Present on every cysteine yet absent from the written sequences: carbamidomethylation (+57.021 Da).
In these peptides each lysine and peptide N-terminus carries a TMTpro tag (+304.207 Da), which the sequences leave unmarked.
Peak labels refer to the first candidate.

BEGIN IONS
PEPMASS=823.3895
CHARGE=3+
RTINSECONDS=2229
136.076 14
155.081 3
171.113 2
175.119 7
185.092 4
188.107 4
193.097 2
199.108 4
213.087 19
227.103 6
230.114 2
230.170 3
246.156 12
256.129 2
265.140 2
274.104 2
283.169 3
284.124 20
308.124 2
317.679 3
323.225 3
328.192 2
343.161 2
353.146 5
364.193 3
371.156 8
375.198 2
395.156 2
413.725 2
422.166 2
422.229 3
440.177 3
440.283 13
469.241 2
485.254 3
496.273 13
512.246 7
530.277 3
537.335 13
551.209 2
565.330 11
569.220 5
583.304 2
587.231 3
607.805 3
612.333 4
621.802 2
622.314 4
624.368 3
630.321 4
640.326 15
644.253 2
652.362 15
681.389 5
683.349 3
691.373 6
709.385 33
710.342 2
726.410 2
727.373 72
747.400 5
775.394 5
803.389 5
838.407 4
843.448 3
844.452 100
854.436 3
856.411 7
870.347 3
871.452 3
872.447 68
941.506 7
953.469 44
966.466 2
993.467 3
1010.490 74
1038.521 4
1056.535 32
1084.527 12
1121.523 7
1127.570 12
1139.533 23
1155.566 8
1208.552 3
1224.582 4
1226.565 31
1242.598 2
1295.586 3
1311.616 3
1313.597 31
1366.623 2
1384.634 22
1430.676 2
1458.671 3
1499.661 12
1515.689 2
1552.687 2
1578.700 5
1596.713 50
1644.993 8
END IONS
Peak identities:
175.119	y1
246.156	y2
375.198	y3
265.140	y5^2+
630.321	y6
727.373	y7
364.193	y7^2+
856.411	y8
953.469	y9
1010.490	y10
1139.533	y11
1226.565	y12
1313.597	y13
1384.634	y14
1499.661	y15
1596.713	y16
565.330	b2
652.362	b3
709.385	b4
872.447	b5
1084.527	b7
1155.566	b8
1242.598	b9
1458.671	b11
1515.689	b12
512.246	y5-NH3
710.342	y7-NH3
838.407	y8-H2O
993.467	y10-NH3
1121.523	y11-H2O
1208.552	y12-H2O
1295.586	y13-H2O
1366.623	y14-H2O
1578.700	y16-H2O
691.373	b4-H2O
854.436	b5-H2O
1224.582	b9-H2O
1311.616	b10-H2O
537.335	a2
624.368	a3
681.389	a4
844.452	a5
1056.535	a7
1127.570	a8
1430.676	a11
155.081	internal GP
171.113	internal PT-CO
185.092	internal PD-CO
199.108	internal PT
213.087	internal PD
227.103	internal PE
256.129	internal TPG
274.104	internal DAS
284.124	internal PDA
308.124	internal YSG
371.156	internal PDAS
587.231	internal PDASSE
136.076	imm(Y)
Potential peptides: {"PYSGYPDASSEGPEPTPGEAR": "very strong"}
Calculated monoisotopic mass: 2467.1464 Da
Precursor error: +0.1 ppm
Cleavages seen: 18 of 20
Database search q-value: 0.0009
Protein match: Caveolae-associated protein 1 (Cavin1, P85125)
Protein positions: 12-32
Protein's organism: Rattus norvegicus
Order not shown by the fragments: P1-Y2, P17-G18

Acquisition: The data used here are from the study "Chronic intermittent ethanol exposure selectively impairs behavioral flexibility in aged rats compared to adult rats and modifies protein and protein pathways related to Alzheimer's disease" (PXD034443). The sample was sourced from Rattus norvegicus. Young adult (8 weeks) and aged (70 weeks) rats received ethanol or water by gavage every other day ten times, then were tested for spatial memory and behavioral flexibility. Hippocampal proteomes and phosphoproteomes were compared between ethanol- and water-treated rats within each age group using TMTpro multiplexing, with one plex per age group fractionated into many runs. Conditions of this sample: material: hippocampus; time: young adult (8 weeks old at start); tmt mix: ethanol gavage and water gavage rats; fraction: 15. Enzyme used for proteolysis: trypsin. The mass spectrometer was Q Exactive HF.